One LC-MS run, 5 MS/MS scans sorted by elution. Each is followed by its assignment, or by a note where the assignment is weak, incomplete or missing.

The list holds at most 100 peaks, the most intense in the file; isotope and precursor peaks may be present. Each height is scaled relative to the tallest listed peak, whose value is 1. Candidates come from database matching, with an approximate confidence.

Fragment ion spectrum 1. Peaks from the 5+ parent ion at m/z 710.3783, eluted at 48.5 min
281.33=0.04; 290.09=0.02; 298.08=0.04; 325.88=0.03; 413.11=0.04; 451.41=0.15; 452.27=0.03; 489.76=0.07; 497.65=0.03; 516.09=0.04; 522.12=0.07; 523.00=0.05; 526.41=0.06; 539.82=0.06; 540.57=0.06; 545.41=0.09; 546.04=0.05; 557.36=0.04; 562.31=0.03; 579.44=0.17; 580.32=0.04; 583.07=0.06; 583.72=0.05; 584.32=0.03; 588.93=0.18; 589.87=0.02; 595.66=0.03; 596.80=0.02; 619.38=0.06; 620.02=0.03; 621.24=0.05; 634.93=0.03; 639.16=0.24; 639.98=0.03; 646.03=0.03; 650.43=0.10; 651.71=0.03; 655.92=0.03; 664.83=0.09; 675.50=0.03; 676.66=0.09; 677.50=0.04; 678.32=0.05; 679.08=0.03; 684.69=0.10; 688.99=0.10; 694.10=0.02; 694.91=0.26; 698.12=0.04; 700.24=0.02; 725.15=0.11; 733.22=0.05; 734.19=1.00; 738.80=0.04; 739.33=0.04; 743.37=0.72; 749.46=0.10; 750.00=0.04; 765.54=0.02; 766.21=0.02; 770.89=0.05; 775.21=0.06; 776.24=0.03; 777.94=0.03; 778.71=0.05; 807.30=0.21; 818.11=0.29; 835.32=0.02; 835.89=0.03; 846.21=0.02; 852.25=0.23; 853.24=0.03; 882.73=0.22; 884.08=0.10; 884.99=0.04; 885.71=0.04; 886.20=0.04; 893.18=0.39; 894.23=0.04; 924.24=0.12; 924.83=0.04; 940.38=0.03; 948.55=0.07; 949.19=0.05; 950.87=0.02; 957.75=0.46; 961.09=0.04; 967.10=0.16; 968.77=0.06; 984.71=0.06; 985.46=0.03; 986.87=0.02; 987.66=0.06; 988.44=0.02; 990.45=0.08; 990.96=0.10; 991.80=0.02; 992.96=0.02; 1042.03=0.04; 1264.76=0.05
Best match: (+304.21)-ADAGK(+304.21)DANN(+0.98)PAENGDAK(+304.21)TDQAQK(+304.21) via the M+1 peak (0.35) / (+304.21)-ADAGK(+304.21)DAN(+0.98)NPAENGDAK(+304.21)TDQAQK(+304.21) via the M+1 peak (0.35) / (+304.21)-ADAGK(+304.21)DANNPAEN(+0.98)GDAK(+304.21)TDQAQK(+304.21) via the M+1 peak (0.15) / anything else (0.15)
Fragment ions for the first candidate: 451.41 y(1); 452.27 y(1) M+1; 579.44 y(2); 580.32 y(2) M+1; 650.43 y(3); 676.66 b(8)++; 734.19 b(9)++; 749.46 y(8)++; 807.30 y(9)++; 818.11 b(11)++; 852.25 b(17)+++; 882.73 b(12)++; 924.24 b(19)+++

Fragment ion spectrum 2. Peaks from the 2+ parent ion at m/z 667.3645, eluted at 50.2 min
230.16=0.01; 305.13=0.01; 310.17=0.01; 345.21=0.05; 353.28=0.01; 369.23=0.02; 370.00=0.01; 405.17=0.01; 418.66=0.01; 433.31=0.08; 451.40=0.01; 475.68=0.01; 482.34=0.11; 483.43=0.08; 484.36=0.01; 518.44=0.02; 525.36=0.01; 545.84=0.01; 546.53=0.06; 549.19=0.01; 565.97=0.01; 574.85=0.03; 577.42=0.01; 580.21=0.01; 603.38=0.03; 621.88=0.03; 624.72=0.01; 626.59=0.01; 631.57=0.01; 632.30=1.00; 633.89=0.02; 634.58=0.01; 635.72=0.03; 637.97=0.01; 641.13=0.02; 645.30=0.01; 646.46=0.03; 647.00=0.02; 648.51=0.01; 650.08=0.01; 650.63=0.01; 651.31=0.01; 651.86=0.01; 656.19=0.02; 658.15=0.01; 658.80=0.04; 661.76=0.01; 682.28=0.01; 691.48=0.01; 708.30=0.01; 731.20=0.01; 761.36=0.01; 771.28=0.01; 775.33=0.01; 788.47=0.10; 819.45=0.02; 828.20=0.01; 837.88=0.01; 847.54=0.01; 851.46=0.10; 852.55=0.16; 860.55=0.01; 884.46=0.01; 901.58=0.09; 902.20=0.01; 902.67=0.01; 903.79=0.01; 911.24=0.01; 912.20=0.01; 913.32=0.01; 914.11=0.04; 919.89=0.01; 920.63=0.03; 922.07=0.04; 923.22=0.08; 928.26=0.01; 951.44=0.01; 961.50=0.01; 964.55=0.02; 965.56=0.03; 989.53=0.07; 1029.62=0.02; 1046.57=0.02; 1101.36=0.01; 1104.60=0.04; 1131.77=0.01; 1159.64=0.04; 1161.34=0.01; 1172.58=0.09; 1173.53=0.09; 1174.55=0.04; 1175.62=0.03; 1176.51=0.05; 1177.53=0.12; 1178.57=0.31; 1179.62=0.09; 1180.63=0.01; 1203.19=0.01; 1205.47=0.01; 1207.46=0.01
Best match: (+304.21)-QIGPC(+57.02)EGIR (0.90)
Chemical formula: C50[13C]7H97N15[15N]2O17S
Calculated monoisotopic mass: 1332.7145 Da
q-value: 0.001
Fragment ions: 345.21 y(3); 433.31 b(1); 546.53 b(2); 603.38 b(3); 788.47 y(7); 901.58 y(8); 989.53 b(6); 1046.57 b(7); 1159.64 b(8)

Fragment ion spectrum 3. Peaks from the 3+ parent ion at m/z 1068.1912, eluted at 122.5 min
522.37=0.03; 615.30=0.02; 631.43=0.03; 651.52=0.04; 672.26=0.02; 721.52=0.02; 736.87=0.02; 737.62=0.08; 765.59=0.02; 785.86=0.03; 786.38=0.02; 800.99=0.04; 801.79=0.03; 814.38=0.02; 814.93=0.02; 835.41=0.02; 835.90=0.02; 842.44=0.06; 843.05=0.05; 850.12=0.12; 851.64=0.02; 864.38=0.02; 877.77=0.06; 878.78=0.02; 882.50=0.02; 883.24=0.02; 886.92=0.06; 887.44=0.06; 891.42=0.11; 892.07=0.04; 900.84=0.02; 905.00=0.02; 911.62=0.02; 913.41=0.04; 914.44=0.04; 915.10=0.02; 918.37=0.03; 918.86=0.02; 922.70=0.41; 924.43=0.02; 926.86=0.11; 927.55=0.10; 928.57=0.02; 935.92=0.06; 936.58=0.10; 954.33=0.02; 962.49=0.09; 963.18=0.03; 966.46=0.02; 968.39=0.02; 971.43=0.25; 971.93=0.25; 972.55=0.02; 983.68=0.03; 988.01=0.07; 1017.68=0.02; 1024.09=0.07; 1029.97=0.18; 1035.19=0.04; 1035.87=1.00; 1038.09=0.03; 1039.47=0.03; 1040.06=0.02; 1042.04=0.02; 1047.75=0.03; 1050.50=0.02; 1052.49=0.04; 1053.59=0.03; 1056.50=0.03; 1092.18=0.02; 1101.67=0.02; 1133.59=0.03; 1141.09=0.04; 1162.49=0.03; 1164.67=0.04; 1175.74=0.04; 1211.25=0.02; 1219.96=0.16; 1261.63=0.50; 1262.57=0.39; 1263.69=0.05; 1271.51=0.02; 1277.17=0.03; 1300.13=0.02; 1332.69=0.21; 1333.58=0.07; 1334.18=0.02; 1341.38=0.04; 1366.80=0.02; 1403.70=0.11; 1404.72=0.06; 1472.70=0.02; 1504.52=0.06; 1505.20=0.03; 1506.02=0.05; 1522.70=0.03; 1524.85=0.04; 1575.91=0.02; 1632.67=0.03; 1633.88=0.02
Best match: (+304.21)-RLS(+79.97)LESEGANEGATAAPELSALEEAFR (0.70) / (+304.21)-RLSLES(+79.97)EGANEGATAAPELSALEEAFR (0.20)
Fragment ions for the first candidate: 522.37 y(4); 765.59 b(12)-H3PO4++; 800.99 b(13)-H3PO4++; 835.41 y(7); 850.12 b(13)++; 851.64 b(14)-H3PO4++; 886.92 b(15)-H3PO4++; 891.42 b(14)-H2O++; 922.70 b(16)-H3PO4++; 926.86 b(15)-H2O++; 935.92 b(15)++; 962.49 b(16)-H2O++; 971.43 b(16)++; 983.68 b(5); 1035.87 parent-H3PO4+++; 1101.67 b(7)-H3PO4; 1141.09 b(19)++; 1164.67 y(10); 1219.96 b(21)++; 1261.63 y(11); 1262.57 y(11) M+1; 1332.69 y(12); 1333.58 y(12) M+1; 1403.70 y(13); 1404.72 y(13) M+1; 1575.91 y(15)

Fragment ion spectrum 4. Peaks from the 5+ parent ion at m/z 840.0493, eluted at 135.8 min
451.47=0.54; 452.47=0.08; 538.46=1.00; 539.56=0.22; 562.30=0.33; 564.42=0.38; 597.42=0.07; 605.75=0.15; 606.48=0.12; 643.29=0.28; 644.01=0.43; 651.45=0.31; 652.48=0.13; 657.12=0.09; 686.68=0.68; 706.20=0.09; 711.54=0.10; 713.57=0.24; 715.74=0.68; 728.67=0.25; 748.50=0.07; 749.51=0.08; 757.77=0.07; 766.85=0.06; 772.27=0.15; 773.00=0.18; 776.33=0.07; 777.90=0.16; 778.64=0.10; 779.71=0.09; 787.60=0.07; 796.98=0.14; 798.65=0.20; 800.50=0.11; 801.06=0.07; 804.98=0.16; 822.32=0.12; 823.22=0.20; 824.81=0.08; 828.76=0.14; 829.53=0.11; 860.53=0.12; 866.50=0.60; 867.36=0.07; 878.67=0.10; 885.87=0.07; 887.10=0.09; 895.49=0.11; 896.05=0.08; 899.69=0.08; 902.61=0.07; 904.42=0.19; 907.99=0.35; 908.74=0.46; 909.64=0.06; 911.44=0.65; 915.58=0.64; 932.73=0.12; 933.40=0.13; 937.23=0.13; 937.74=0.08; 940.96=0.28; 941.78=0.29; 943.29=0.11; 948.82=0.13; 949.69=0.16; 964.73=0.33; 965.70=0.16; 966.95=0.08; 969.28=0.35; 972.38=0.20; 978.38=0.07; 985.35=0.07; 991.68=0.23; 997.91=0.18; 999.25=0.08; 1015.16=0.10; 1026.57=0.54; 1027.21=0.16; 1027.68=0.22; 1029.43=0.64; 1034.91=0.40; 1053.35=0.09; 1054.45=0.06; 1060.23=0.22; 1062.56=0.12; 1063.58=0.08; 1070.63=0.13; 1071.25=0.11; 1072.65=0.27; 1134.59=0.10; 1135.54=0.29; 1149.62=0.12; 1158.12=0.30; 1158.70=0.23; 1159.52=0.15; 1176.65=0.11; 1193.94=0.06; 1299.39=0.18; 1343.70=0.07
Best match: (+304.21)-K(+304.21)TTDEELEEMLESGNPAIFTSGIIDSQISK(+304.21) via the M+1 peak (0.98)
Chemical formula: C164[13C]21H303N37[15N]6O63S
Calculated monoisotopic mass: 4194.2075 Da
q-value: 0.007
Fragment ions: 451.47 y(1); 452.47 y(1) M+1; 538.46 y(2); 539.56 y(2) M+1; 651.45 y(3); 652.48 y(3) M+1; 657.12 b(6)++; 713.57 b(7)++; 866.50 y(5); 867.36 y(5) M+1; 907.99 b(10)++; 964.73 b(11)++; 1026.57 y(17)++; 1029.43 b(12)++; 1072.65 b(13)++; 1134.59 y(19)++; 1158.12 b(15)++

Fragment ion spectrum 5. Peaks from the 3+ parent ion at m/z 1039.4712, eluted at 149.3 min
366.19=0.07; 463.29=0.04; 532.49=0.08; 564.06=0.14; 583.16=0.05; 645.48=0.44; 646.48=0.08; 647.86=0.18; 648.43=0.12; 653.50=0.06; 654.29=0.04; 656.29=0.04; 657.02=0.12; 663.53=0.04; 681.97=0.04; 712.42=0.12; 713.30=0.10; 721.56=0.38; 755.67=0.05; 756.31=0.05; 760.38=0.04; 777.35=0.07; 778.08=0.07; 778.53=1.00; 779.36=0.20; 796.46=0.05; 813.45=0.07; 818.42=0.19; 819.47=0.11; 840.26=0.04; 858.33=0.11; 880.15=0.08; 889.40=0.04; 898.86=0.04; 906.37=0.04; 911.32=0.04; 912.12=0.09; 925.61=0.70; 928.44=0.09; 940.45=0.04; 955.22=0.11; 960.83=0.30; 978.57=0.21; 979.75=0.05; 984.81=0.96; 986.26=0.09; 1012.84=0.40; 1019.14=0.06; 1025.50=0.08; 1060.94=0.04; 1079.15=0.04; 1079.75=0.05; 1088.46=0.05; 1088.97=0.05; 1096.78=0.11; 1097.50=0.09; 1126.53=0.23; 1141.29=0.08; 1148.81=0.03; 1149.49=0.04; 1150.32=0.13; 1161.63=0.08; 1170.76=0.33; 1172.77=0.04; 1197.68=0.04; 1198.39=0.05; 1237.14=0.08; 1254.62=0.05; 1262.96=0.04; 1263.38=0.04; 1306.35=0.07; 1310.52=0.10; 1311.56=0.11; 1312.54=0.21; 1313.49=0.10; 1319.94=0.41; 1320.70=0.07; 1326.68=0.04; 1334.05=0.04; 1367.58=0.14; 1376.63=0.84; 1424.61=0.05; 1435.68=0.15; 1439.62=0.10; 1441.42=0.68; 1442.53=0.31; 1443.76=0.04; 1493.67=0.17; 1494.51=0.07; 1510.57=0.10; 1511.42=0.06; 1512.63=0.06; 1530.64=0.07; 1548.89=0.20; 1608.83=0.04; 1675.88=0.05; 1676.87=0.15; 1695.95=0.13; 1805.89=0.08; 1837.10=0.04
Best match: (+304.21)-GFTDADNTWEPEENLDC(+57.02)PELIEAF (0.90)
Chemical formula: C131[13C]7H199N29[15N]2O49S
Calculated monoisotopic mass: 3115.3929 Da
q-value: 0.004
Fragment ions: 366.19 y(3); 564.06 b(8)++; 657.02 b(9)++; 721.56 y(6); 778.53 b(5)-H2O; 779.36 b(5)-H2O M+1; 796.46 b(5); 818.42 y(7); 819.47 y(7) M+1; 898.86 b(13)++; 911.32 b(6); 978.57 y(8); 979.75 y(8) M+1; 1012.84 b(15)++; 1025.50 b(7); 1126.53 b(8); 1150.32 b(17)++; 1262.96 b(19)++; 1310.52 b(20)-H2O++; 1312.54 b(9); 1313.49 b(9) M+1; 1319.94 b(20)++; 1424.61 b(10)-NH3; 1675.88 y(14)

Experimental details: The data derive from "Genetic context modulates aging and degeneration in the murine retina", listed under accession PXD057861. Species of origin: Mus musculus. Experimental condition: material: retina; mixed conditions: nine mouse strains at 4, 12 and 18 months, both sexes, plus pooled carrier channel. Digestion was done with trypsin. Fragment spectra were generated by CID and measured on Orbitrap Eclipse. The fragment scans are low resolution (about ±0.5 m/z).